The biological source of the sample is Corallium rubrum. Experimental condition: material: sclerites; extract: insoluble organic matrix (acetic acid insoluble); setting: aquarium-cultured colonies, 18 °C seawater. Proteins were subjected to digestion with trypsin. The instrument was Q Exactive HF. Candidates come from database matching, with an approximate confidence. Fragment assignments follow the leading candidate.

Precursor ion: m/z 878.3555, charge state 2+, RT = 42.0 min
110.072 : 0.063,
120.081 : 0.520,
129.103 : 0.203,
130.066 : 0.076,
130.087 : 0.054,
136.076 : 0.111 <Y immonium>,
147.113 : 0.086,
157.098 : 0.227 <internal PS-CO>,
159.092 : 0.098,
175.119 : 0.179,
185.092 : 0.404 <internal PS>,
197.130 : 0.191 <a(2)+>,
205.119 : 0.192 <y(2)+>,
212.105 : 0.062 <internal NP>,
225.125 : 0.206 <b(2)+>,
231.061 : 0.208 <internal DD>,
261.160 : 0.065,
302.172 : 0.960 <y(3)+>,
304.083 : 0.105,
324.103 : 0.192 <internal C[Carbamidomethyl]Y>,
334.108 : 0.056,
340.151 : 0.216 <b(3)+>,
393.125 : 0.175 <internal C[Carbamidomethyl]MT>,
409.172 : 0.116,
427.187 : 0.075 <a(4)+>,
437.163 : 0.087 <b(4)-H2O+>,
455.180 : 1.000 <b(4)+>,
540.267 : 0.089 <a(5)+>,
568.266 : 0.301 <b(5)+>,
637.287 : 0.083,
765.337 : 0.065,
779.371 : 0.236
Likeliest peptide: [Gln->pyro-Glu]-QLDDLC[Carbamidomethyl]YC[Carbamidomethyl]MTGNPSV (fairly confident, 90%)
Calculated mass: 1754.6950 Da
Mass error: +0.8 ppm
Explained intensity: 70%
Backbone bonds with an ion: 6 of 14
Protein match: Scleritin (I1VRM5)
Position in protein: 141-155